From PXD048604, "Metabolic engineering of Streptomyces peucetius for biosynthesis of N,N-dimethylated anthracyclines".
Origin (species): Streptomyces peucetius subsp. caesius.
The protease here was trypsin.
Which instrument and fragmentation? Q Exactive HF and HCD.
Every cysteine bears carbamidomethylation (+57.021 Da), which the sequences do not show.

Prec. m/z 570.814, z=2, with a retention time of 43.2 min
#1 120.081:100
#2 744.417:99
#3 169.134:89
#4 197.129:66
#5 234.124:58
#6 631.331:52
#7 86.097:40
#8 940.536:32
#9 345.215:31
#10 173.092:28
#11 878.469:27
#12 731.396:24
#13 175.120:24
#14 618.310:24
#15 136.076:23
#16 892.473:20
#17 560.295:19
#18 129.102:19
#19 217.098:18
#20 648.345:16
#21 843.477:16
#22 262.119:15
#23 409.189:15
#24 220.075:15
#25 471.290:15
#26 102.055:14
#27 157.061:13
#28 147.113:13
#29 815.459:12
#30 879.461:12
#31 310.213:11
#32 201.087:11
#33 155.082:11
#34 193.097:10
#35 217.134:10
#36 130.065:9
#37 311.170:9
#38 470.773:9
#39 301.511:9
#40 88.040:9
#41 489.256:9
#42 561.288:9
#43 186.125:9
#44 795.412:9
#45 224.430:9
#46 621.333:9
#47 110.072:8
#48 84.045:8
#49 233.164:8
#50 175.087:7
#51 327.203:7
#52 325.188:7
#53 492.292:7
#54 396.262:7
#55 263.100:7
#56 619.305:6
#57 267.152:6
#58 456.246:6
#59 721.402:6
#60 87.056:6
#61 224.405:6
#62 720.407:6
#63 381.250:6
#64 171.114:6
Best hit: AEPVLAAWQR
Certainty: near certain, 99%
Alternative assignments: nothing close
Modifications: none
Formula: C52H81N15O14
Calculated mass: 1139.6087 Da
Matched intensity: 31%
Bond coverage: 7 of 9
Protein: FAD-binding oxidoreductase (OGH68_17030, A0ABY6I7X7)
Protein positions: 267-276
Taxon: Streptomyces peucetius
Measured neutral mass: 1139.613 Da
Order not fixed by the main ion series: A1-E2, W8-Q9
What each peak is: E-H2O immonium = 84.05, L/I immonium = 86.10, E immonium = 102.06, a2 = 173.09, y1 = 175.12, b2 = 201.09, PVL internal = 310.21, PVLA internal = 381.25, y8²⁺ = 470.77, y3 = 489.26, y4 = 560.30, y5 = 631.33, y6 = 744.42, y7 = 843.48, y8 = 940.54
Likely also present: FDGTVEVAFR (2+, m/z 570.79): b2 = 263.10, y4 = 492.29, y5 = 621.33, y6 = 720.41, y8 = 878.47